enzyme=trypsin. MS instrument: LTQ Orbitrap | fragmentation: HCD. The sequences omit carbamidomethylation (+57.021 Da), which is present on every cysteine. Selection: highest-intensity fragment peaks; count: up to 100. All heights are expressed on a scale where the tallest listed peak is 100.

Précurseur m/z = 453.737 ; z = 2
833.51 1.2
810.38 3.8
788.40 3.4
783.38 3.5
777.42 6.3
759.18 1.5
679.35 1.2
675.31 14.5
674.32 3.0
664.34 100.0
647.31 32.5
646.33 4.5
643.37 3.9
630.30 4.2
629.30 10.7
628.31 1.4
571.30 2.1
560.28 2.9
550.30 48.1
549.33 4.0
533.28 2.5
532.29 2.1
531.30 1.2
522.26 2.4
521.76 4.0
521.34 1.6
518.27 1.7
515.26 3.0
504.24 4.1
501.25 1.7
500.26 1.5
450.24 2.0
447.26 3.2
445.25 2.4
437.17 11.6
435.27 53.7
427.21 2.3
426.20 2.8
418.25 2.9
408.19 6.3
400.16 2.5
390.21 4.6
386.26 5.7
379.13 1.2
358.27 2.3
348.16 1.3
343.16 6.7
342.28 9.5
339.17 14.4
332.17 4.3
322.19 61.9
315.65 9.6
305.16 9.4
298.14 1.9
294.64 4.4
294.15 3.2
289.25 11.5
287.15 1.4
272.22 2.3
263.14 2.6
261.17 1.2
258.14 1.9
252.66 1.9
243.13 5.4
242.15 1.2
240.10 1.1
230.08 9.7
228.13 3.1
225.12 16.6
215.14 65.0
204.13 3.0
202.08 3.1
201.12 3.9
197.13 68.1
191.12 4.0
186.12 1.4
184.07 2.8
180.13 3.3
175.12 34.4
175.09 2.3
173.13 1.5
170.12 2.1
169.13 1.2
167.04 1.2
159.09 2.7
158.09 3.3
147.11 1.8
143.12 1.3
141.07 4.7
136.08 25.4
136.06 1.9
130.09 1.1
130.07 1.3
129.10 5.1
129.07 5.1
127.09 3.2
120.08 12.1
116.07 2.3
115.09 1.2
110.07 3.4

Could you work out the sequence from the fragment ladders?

Taking the precursor at m/z 453.737 with its charge of 2+, we get a neutral mass of 905.459 Da.

Series: y; read from: C-terminus; start: water plus a proton (19.018):
y1 175.12: +156.10 = R
y2 322.19: +147.07 = F
y3 435.27: +113.08 = L/I
y4 550.30: +115.03 = D
y5 664.34: +114.04 = N
y6 777.42: +113.08 = L/I
Subtracting the last y ion from MH+: 129.05 = E

So the match is ELNDLFR, and its mass works out to 905.461 Da. The masses do not tell L from I, so that choice is not read from the ladders.

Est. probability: 99%
Fragment assignments: y1 = 175.12 | y2 = 322.19 | y3 = 435.27 | y4 = 550.30 | y5 = 664.34 | y6 = 777.42 | b2 = 243.13 | y1-NH3 = 158.09 | y2-NH3 = 305.16 | y3-NH3 = 418.25 | y4-H2O = 532.29 | y5-H2O = 646.33 | y5-NH3 = 647.31 | b2-H2O = 225.12 | b3-H2O = 339.17 | a2 = 215.14 | int(ND-CO) = 202.08 | int(LN) = 228.13 | int(ND) = 230.08 | int(LND) = 343.16 | imm. F = 120.08